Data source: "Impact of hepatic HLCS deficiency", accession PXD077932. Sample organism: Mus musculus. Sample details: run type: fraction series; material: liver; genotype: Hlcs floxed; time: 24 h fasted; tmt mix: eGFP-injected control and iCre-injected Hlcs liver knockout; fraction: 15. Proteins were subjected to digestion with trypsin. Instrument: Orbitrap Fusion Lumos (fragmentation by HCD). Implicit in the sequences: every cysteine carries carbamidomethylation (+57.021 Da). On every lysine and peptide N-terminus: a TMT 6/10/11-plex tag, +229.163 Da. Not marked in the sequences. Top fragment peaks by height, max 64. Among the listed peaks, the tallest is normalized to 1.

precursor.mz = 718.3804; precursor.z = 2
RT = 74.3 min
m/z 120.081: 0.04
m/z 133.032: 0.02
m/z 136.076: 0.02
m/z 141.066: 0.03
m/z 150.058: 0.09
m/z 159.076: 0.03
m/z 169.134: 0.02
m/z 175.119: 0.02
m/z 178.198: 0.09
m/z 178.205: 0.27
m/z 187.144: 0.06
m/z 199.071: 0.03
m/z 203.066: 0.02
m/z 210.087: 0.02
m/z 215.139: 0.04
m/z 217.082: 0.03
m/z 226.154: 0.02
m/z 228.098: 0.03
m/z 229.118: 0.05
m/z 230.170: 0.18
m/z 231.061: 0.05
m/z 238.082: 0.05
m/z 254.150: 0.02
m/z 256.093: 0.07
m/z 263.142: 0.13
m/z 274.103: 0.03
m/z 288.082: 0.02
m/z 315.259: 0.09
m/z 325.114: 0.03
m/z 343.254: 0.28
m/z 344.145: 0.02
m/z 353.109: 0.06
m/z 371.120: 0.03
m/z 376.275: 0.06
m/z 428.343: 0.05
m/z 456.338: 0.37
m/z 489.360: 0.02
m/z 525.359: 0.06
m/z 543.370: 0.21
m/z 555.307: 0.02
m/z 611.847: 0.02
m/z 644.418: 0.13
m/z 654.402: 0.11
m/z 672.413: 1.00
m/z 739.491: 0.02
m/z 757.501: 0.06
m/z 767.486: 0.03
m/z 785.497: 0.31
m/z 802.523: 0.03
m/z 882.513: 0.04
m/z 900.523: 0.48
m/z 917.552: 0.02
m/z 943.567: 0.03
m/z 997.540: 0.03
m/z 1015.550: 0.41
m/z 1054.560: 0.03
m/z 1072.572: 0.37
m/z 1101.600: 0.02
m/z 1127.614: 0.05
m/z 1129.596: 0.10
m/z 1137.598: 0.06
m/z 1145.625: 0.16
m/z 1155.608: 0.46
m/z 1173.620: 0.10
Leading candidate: LISELDDGTLM
Estimated probability: 0.99
Competing matches: none found
Modified residues: only the fixed ones; Error: -1.1 ppm; Specificity: one end was not made by the enzyme; Order taken from the database: none
Identified fragments: 141.066 is internal-GT-H2O, 150.058 is y1, 159.076 is internal-GT, 187.144 is internal-TL-CO, 199.071 is internal-SE-H2O, 203.066 is internal-DD-CO, 215.139 is internal-TL, 217.082 is internal-SE, 229.118 is internal-LD, 230.170 is whole tag, 231.061 is internal-DD, 256.093 is internal-DGT-H2O, 263.142 is y2, 274.103 is internal-DGT, 288.082 is internal-DDG, 315.259 is a1, 343.254 is b1, 344.145 is internal-LDD, 428.343 is a2, 456.338 is b2, 525.359 is b3-H2O, 543.370 is b3, 644.418 is a4, 654.402 is b4-H2O, 672.413 is b4, 757.501 is a5, 767.486 is b5-H2O, 785.497 is b5, 882.513 is b6-H2O, 900.523 is b6, 997.540 is b7-H2O, 1015.550 is b7, 1054.560 is b8-H2O, 1072.572 is b8, 1145.625 is a9, 1155.608 is b9-H2O, 1173.620 is b9